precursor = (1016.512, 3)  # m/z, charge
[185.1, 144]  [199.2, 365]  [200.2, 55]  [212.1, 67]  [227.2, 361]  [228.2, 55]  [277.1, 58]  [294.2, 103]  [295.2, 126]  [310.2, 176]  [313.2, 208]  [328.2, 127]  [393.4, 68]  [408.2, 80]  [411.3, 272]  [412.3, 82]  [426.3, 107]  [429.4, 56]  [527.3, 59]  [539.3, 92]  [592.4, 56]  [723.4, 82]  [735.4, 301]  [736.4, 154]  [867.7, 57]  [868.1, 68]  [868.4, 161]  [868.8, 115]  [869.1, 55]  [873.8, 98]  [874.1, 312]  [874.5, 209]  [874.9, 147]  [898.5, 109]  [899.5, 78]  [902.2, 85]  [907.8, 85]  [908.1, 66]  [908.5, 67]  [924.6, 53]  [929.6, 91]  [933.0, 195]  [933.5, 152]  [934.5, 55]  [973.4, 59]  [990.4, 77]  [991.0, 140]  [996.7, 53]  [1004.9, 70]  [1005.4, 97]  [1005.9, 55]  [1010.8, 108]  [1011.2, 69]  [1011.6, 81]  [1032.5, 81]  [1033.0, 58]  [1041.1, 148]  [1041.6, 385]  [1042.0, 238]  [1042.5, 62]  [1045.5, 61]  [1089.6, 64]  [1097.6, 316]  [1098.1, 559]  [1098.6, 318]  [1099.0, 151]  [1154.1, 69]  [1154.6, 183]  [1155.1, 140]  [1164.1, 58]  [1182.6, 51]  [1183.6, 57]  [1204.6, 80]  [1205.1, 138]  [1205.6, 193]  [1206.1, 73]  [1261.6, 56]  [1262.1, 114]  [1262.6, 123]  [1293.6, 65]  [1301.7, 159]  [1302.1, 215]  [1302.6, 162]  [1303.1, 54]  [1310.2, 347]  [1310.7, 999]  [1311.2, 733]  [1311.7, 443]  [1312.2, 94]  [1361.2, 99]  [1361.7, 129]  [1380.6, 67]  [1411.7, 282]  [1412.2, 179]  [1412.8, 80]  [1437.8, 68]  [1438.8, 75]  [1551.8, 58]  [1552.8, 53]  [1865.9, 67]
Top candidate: ILTTPNTIITDGNAANGPTHFYPNTEFK (very strong)
Modifications: none
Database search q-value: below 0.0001
Protein: Uncharacterized protein (Nmar_1158, A9A5P9)
Measured neutral mass: 3046.514 Da
Order not fixed by the main ion series: G12-A15, P18-T19, F27-K28
Annotation: 199.2: a2 | 212.1: y3^2+ | 227.2: b2 | 277.1: y2-NH3 | 294.2: y2 | 310.2: b3-H2O | 328.2: b3 | 411.3: b4-H2O | 412.3: b4-H2O M+1 | 429.4: b4 | 723.4: b7-H2O | 735.4: y6 | 736.4: y6 M+1 | 873.8: y24^3+ or b18-H2O^2+ | 898.5: y7 | 899.5: y7 M+1 | 907.8: y25^3+ | 933.0: y17^2+ | 990.4: y18^2+ | 1010.8: p-H2O^3+ | 1041.1: y19^2+ | 1045.5: y8 | 1097.6: y20^2+ | 1154.1: y21^2+ | 1182.6: y9 | 1183.6: b11 | 1204.6: y22^2+ | 1205.6: b23^2+ | 1261.6: y23^2+ | 1262.6: b24^2+ | 1310.2: y24^2+ | 1380.6: y11 | 1437.8: y12 | 1438.8: y12 M+1 | 1551.8: y13 | 1552.8: y13 M+1 | 1865.9: b19

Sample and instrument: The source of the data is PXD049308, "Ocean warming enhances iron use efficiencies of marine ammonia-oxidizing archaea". Origin (species): Nitrosopumilus maritimus SCM1. Recorded for this sample: strain: SCM1; material: whole cells; medium: trace metal clean medium with 1 mM ammonia. Proteolytic enzyme: trypsin. MS used: Orbitrap Fusion. The fragment scans are low resolution (about ±0.5 m/z).